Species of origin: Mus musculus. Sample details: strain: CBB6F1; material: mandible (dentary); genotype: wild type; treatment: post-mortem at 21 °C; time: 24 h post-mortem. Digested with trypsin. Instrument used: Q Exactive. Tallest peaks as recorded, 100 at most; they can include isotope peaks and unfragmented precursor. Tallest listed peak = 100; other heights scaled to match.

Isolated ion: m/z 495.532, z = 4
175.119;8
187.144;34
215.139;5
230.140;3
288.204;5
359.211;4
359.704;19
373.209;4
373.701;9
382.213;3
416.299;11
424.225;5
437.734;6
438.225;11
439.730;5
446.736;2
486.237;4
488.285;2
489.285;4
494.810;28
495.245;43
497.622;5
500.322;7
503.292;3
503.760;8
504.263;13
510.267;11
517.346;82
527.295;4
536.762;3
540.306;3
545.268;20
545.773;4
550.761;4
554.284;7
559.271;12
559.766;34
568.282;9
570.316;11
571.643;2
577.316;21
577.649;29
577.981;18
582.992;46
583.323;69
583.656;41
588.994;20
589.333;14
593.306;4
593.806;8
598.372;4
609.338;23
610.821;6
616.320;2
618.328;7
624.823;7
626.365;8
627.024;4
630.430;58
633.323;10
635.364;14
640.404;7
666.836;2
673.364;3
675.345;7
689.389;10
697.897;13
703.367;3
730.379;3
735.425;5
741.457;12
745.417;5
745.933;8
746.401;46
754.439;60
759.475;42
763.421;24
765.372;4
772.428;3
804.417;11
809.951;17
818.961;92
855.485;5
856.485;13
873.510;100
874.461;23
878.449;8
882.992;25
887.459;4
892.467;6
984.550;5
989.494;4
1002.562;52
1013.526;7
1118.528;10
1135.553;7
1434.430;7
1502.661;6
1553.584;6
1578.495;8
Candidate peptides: {"TLQELRVHENEITKLR": "secure, 99%"}
PTMs: none
Formula: C85H147N27O27
Explained intensity: 47%
Bond coverage: 13 of 15
Source protein: Decorin (Dcn, P28654)
Residues: 146-161
Observed mass: 1978.099 Da
Fragment annotation:
ion	m/z
y1	175.12
a2	187.14
b2	215.14
y2	288.20
y3	416.30
b8(2+)	489.29
y4-NH3	500.32
y12(3+)	503.29
y4	517.35
internal QELR	527.30
y9(2+)	570.32
y14(3+)	588.99
y14(3+) M+1	589.33
b10(2+)	610.82
y5	630.43
b11-NH3(2+)	666.84
b11(2+)	675.35
y11-NH3(2+)	689.39
y11(2+)	697.90
y6-H2O	741.46
y12-NH3(2+)	745.93
y12(2+)	754.44
y6	759.48
y13-H2O(2+)	809.95
y13(2+)	818.96
y7-NH3	856.49
y7	873.51
y14(2+)	882.99
y8-H2O	984.55
y8	1002.56